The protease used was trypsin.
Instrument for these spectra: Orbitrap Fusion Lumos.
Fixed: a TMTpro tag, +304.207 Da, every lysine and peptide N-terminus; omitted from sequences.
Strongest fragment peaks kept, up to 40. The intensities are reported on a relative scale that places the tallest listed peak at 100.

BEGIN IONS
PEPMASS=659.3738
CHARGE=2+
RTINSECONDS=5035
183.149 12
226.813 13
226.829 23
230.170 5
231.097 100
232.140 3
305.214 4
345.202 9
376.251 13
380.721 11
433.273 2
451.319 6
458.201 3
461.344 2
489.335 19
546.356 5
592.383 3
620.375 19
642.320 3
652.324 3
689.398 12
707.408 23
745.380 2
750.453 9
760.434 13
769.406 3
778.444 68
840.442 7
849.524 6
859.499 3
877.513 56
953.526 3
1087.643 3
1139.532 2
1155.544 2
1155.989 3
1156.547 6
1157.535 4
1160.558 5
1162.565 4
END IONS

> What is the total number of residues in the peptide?
The peptide is 10 residues long.

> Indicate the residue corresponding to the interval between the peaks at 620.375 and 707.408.
The residue mass of serine (S) is 87.032, which matches the gap of 87.033.

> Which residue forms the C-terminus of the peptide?
Aspartate, D.

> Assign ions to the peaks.
mz,ion
231.10,y2
376.25,b1
489.34,b2
620.38,b3
707.41,b4
778.44,b5
877.51,b6
1087.64,b8
689.40,b4-H2O
760.43,b5-H2O
859.50,b6-H2O
461.34,a2
592.38,a3
750.45,a5
849.52,a6
305.21,intact tag

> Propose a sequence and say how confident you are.
ALMSAVPIPD
Match probability: 99%